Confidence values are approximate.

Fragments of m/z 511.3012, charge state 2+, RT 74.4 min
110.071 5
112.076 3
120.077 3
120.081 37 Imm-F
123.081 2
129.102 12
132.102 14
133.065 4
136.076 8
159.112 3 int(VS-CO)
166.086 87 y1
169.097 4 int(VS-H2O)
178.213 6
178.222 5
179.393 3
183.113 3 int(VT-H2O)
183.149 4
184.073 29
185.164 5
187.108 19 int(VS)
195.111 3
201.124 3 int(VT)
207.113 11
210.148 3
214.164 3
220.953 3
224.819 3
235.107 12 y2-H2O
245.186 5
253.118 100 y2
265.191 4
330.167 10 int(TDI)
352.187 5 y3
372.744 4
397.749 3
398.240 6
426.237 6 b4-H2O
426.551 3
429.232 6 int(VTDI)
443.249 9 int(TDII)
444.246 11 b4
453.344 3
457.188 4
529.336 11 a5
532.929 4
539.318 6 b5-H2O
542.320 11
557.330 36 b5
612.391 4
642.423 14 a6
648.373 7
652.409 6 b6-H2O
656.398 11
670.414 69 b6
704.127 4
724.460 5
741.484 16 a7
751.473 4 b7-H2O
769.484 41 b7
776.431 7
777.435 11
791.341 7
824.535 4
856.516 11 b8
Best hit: KVTDIIVSF
Est. probability: 99%
Monoisotopic mass: 1020.5855 Da | Mass error: +2.2 ppm | Cleavages seen: 5 of 8 | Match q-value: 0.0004 | Source protein: Myosin-14 (MYH14, Q7Z406) | Observed mass: 1020.588 Da | Stretches of unproven order: K1-D4

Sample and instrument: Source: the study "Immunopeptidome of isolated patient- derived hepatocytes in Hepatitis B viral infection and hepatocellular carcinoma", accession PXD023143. The specimen is from Homo sapiens. Sample details: extract: HLA-I bound peptides (immunoprecipitation). No protease digestion was performed before the peptides were measured. The spectra come from Orbitrap Fusion Lumos, and fragmentation was by HCD.